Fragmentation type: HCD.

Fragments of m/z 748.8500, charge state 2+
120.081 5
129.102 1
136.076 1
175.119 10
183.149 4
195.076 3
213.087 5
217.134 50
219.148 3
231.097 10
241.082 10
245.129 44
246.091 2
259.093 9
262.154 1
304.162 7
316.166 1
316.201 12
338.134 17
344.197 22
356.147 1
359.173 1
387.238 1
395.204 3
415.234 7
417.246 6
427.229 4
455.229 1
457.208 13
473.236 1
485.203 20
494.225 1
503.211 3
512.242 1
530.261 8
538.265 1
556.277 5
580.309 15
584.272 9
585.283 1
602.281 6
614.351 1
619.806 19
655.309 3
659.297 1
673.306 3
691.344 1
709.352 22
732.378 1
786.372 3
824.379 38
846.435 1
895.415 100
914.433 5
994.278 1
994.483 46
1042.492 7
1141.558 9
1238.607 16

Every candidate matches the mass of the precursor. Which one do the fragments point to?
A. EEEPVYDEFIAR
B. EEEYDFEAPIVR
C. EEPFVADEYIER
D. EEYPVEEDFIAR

EEPFVADEYIER, candidate C. Count of matched b and y ions: 4 for A, 4 for B, 15 for C and 5 for D.

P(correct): 99%
Fragment ions: 120.081 Imm-F, 136.076 Imm-Y, 175.119 y1, 217.134 int PF-CO, 231.097 a2, 241.082 b2-H2O, 245.129 int PF, 259.093 b2, 304.162 y2, 338.134 b3-H2O, 344.197 int PFV, 356.147 b3, 415.234 int PFVA, 417.246 y3, 473.236 int EPFV, 485.203 b4-H2O, 503.211 b4, 530.261 int PFVAD, 580.309 y4, 584.272 b5-H2O, 602.281 b5, 619.806 y10^2+, 655.309 b6-H2O, 691.344 y5-H2O, 709.352 y5, 824.379 y6, 895.415 y7, 994.483 y8, 1141.558 y9, 1238.607 y10